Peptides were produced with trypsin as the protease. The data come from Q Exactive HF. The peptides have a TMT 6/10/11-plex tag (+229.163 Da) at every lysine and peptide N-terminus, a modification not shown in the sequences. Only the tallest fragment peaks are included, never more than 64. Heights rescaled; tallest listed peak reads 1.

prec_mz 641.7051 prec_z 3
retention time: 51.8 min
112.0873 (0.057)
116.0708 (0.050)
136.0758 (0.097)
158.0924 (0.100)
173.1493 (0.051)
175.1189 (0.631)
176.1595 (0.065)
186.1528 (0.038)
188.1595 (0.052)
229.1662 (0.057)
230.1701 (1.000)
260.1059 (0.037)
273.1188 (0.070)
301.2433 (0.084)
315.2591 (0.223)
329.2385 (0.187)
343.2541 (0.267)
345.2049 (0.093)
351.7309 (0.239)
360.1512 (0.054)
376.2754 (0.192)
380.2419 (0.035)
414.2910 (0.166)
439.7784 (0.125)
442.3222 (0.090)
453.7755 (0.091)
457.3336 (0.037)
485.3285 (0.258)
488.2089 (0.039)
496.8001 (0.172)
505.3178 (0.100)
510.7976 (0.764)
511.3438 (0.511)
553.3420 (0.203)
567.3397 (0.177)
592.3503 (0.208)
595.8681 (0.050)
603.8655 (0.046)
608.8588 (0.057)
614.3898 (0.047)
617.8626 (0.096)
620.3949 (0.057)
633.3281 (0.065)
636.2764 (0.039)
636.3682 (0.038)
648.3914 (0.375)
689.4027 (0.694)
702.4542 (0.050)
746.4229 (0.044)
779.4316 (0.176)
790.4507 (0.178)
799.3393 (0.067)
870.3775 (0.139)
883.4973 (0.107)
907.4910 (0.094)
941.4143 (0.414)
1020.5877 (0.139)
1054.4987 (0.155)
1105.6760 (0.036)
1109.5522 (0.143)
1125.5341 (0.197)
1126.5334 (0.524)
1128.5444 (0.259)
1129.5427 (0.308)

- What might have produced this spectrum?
  KDGFNITPSEK
Conf.: very high, 99%
Runners-up: n/a

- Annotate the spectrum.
  376.2754 y1, 505.3178 y2, 592.3503 y3, 689.4027 y4, 345.2049 y4^2, 790.4507 y5, 702.4542 b2, 351.7309 b2^2, 380.2419 b3^2, 453.7755 b4^2, 1020.5877 b5, 510.7976 b5^2, 567.3397 b6^2, 617.8626 b7^2, 608.8588 b7-H2O^2, 230.1701 cleaved tag

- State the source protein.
  Titin (TTN, A0A5F5PKC5), residues 5880 to 5890.

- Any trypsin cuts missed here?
  The peptide has 1, after K1.

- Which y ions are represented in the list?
  y1, y2, y3, y4 and y5.